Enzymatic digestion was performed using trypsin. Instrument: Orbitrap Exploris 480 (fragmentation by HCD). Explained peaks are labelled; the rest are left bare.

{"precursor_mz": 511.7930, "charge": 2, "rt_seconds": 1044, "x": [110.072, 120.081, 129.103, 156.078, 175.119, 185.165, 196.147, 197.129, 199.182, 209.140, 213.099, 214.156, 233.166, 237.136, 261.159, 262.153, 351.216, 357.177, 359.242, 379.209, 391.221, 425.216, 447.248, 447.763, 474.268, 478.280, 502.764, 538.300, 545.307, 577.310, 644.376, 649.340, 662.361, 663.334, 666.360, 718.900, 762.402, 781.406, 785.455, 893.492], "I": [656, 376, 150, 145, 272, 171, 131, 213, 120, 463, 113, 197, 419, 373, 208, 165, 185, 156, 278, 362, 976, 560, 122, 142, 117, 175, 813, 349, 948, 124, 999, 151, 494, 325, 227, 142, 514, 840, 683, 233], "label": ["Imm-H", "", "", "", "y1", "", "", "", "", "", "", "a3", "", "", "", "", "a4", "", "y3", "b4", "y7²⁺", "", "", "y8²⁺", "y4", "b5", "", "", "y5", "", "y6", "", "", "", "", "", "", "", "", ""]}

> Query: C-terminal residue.
Residue: arginine (R).

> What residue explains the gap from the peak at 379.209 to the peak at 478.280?
Subtraction gives 99.071, which matches the residue mass of valine (V) (99.068).

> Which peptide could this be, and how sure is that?
#1 AGIHVADALR (secure)
Probably mixed in: QLDQIYSR (2+), giving y2 (262.15); b3 (357.18); y3 (425.22); y4 (538.30); y5 (666.36)